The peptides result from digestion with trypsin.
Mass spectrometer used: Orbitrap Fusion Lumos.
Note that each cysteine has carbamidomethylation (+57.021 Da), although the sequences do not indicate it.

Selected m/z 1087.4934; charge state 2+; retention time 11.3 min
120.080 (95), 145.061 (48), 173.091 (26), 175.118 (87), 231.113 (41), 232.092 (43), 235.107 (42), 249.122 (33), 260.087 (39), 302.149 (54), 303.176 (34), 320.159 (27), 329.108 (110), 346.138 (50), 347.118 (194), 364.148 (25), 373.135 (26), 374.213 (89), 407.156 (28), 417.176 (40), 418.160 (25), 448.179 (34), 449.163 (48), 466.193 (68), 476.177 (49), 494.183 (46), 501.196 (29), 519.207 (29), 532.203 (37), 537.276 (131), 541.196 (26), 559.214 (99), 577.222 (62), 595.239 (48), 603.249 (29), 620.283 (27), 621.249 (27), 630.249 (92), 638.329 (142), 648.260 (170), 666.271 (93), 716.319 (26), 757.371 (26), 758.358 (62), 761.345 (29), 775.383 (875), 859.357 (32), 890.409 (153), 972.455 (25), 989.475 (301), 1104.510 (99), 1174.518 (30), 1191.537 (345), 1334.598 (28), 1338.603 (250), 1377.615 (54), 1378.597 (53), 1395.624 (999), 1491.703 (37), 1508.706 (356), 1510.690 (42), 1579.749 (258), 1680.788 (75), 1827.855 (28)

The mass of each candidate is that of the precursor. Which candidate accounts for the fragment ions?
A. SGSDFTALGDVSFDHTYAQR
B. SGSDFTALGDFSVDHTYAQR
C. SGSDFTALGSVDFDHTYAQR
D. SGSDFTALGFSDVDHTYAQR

Candidate D, SGSDFTALGFSDVDHTYAQR. b and y ions that find a matching peak: 19 for A, 20 for B, 19 for C and 22 for D.

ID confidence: almost certain
Fragment ions:
m/z 120.080: F immonium
m/z 145.061: b2
m/z 173.091: internal TA
m/z 175.118: y1
m/z 231.113: internal FT-H2O
m/z 232.092: b3
m/z 235.107: internal FS
m/z 249.122: internal FT
m/z 260.087: internal GSD
m/z 302.149: internal FTA-H2O
m/z 303.176: y2
m/z 320.159: internal FTA
m/z 329.108: b4-H2O
m/z 346.138: internal DFT-H2O
m/z 347.118: b4
m/z 364.148: internal DFT
m/z 374.213: y3
m/z 407.156: internal GSDF
m/z 466.193: a5
m/z 476.177: b5-H2O
m/z 494.183: b5
m/z 537.276: y4
m/z 577.222: b6-H2O
m/z 595.239: b6
m/z 638.329: y5
m/z 648.260: b7-H2O
m/z 666.271: b7
m/z 757.371: y6-H2O
m/z 758.358: y6-NH3
m/z 761.345: b8-H2O
m/z 775.383: y6
m/z 890.409: y7
m/z 972.455: y8-NH3
m/z 989.475: y8
m/z 1104.510: y9
m/z 1174.518: y10-NH3
m/z 1191.537: y10
m/z 1338.603: y11
m/z 1377.615: y12-H2O
m/z 1378.597: y12-NH3
m/z 1395.624: y12
m/z 1508.706: y13
m/z 1579.749: y14
m/z 1680.788: y15
m/z 1827.855: y16